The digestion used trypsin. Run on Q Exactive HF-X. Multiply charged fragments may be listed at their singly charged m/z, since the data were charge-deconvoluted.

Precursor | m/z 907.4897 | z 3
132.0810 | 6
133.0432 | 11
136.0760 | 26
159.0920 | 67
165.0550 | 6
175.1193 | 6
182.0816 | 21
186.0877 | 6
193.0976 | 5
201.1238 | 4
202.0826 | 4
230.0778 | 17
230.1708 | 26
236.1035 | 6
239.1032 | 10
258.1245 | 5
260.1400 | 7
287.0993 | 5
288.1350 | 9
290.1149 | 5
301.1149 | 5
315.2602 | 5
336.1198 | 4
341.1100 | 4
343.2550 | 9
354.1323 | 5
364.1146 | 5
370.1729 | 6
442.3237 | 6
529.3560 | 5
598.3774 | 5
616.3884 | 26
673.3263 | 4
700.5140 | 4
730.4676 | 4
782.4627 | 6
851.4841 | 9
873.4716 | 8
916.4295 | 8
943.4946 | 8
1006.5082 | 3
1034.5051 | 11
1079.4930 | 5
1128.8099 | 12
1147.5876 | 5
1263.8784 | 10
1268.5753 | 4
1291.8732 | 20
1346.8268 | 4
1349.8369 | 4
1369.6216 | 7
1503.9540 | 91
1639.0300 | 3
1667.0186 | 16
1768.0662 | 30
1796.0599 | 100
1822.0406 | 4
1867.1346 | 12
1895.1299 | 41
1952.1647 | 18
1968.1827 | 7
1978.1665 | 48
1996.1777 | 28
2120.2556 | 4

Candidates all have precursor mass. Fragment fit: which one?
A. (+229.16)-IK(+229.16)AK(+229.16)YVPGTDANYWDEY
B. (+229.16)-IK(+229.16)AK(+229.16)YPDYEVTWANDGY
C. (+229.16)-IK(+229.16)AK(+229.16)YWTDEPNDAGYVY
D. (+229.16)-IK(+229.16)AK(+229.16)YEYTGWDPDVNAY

Candidate B.

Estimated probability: 0.99
Fragment annotation:
- y1, 182.0816
- y2, 239.1032
- y3, 354.1323
- b1, 343.2550
- b2, 700.5140
- b4, 1128.8099
- b5, 1291.8732
- b7, 1503.9540
- b8, 1667.0186
- b9, 1796.0599
- b10, 1895.1299
- b11, 1996.1777
- y3-H2O, 336.1198
- b11-H2O, 1978.1665
- a1, 315.2602
- a5, 1263.8784
- a8, 1639.0300
- a9, 1768.0662
- a10, 1867.1346
- a11, 1968.1827
- int AN, 186.0877
- int VT, 201.1238
- int ND-CO, 202.0826
- int ND, 230.0778
- int WA, 258.1245
- int TW-CO, 260.1400
- int NDG, 287.0993
- int TW, 288.1350
- int AND, 301.1149
- immonium Y, 136.0760
- immonium W, 159.0920
- whole tag, 230.1708